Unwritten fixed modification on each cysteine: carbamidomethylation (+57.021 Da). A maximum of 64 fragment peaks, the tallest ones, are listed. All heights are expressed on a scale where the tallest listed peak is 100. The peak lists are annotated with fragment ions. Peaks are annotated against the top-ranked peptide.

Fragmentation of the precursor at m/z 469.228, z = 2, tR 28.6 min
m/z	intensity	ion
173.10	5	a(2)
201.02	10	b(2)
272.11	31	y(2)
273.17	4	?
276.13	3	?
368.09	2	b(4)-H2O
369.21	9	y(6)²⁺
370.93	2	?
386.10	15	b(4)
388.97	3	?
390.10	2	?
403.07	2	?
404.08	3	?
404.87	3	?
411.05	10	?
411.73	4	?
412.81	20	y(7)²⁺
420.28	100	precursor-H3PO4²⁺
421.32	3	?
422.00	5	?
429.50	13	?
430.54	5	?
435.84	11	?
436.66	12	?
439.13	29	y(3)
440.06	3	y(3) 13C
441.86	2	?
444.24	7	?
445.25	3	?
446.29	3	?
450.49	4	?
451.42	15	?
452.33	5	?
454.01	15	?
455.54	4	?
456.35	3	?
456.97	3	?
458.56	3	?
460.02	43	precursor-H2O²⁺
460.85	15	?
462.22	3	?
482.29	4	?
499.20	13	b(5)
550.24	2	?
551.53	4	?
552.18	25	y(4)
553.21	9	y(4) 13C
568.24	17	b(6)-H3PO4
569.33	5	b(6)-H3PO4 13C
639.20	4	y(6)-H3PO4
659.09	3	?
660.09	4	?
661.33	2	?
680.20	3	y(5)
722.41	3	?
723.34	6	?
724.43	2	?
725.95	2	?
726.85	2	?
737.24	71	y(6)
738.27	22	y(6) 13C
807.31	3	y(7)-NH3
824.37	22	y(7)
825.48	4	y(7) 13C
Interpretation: ISGQLS(ph)PR
Chance of being right: 99%
Modified residues: phosphorylation on S6 | Molecular formula: C36H65N12O15P | Calculated mass: 936.4430 Da | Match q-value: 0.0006 | Protein match: DDB1- and CUL4-associated factor 15 (Dcaf15, Q6PFH3) | Position in protein: 45-52 | Organism: Mus musculus

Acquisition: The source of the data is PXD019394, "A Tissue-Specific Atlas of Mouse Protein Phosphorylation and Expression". The sample analysed here came from Mus musculus. Sample conditions: run type: fraction series; material: testis; extract: phosphopeptides, SCX-IMAC enrichment; fraction: 5. Proteins were cut into peptides with trypsin. For these measurements the instrument was LTQ Orbitrap and fragmentation was done by CID. MS2 resolution: low (0.5 m/z tolerance).